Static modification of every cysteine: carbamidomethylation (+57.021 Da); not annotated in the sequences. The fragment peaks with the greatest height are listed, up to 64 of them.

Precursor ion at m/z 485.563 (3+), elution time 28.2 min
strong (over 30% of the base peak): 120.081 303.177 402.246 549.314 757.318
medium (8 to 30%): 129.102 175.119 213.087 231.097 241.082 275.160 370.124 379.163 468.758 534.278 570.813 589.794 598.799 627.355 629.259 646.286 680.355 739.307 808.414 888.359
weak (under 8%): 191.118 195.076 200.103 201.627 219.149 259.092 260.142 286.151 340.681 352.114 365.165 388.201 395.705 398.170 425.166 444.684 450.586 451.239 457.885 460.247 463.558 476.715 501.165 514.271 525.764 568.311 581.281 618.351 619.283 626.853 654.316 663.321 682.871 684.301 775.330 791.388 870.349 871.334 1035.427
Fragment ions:
  175.119 y_1
  303.177 y_2
  402.246 y_3
  201.627 y_3^2+
  549.314 y_4
  275.160 y_4^2+
  680.355 y_5
  340.681 y_5^2+
  808.414 y_6
  468.758 y_7^2+
  534.278 y_8^2+
  598.799 y_9^2+
  663.321 y_10^2+
  259.092 b_2
  775.330 b_6
  286.151 y_2-NH3
  791.388 y_6-NH3
  460.247 y_7-NH3^2+
  525.764 y_8-NH3^2+
  589.794 y_9-H2O^2+
  654.316 y_10-H2O^2+
  241.082 b_2-H2O
  370.124 b_3-H2O
  501.165 b_4-H2O
  629.259 b_5-H2O
  757.318 b_6-H2O
  379.163 b_6-H2O^2+
  888.359 b_7-H2O
  444.684 b_7-H2O^2+
  1035.427 b_8-H2O
  231.097 a_2
  260.142 internal MK
  388.201 internal MKQ
  120.081 immonium F
Interpretation: EEEMKQMFVQR - 0.99
Formula: C61H99N17O20S2; Measured neutral mass: 1453.667 Da; Stretches of unproven order: none

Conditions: Sample conditions: run type: standard. Dissociation method: HCD. Origin: chemical peptide synthesis.